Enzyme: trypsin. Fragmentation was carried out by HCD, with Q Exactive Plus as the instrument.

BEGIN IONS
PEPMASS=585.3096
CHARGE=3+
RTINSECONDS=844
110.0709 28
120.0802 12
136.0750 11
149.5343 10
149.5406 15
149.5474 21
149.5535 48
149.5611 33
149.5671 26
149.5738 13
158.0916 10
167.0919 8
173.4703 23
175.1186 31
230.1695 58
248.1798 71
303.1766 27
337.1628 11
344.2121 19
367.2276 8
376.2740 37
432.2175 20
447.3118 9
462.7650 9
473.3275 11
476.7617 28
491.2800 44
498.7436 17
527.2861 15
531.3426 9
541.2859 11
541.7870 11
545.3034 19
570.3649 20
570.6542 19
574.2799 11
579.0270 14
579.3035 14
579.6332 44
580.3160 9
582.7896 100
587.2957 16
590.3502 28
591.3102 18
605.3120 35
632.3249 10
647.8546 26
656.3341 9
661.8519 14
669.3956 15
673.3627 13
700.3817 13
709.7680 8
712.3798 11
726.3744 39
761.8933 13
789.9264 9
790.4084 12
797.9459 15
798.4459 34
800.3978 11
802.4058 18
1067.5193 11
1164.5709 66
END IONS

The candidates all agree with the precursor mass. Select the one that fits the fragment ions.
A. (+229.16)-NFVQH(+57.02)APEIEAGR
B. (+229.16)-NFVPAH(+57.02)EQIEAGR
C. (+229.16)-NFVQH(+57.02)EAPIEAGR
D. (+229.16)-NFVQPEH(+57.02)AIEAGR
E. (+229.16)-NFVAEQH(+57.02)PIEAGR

B, (+229.16)-NFVPAH(+57.02)EQIEAGR.

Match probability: 90%
Assigned peaks: 110.0709 = immonium H | 120.0802 = immonium F | 158.0916 = y1-NH3 | 175.1186 = y1 | 230.1695 = intact tag | 303.1766 = y3 | 344.2121 = b1 | 432.2175 = y4 | 476.7617 = b6++ | 491.2800 = b2 | 498.7436 = y8++ | 541.2859 = b7++ | 541.7870 = b7++ 13C | 545.3034 = y5 | 574.2799 = y10-NH3++ | 579.3035 = p-H2O+++ | 579.6332 = p-NH3+++ | 582.7896 = y10++ | 590.3502 = b3 | 605.3120 = b8++ | 632.3249 = y11++ | 656.3341 = y6-NH3 | 661.8519 = b9++ | 669.3956 = b4-H2O | 673.3627 = y6 | 726.3744 = b10++ | 761.8933 = b11++ | 790.4084 = b12++ | 802.4058 = y7 | 1067.5193 = y9 | 1164.5709 = y10